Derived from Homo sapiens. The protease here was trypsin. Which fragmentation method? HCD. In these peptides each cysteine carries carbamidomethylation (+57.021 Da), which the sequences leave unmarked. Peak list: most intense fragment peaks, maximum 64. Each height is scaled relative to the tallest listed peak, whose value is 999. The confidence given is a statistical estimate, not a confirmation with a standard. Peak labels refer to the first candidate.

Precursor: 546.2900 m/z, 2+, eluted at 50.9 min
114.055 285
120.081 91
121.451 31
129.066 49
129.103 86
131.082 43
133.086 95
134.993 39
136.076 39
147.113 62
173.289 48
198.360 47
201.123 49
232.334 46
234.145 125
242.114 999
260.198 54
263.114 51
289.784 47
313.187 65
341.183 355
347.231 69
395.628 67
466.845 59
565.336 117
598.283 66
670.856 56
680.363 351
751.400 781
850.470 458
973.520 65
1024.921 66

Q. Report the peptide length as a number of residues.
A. Residues: 10.

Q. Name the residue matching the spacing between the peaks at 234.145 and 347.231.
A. Delta = 113.086; match: leucine or isoleucine (L/I) (residue mass 113.084).

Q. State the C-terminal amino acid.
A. K, that is, lysine.

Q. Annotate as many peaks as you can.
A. y1 147.113, y2 234.145, y3 347.231, y5 565.336, y6 680.363, y7 751.400, y8 850.470, b1 114.055, b2 242.114, b3 341.183, b6 598.283, y1-H2O 129.103, a3 313.187, internal LS 201.123, Imm-F 120.081

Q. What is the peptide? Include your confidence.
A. (ac)-AQVADAFLSK (99%)

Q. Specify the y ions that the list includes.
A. y1, y2, y3, y5, y6, y7 and y8.

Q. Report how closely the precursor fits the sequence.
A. Expected m/z 546.2902; deviation -0.4 ppm.

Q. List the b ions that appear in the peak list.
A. b1, b2, b3 and b6.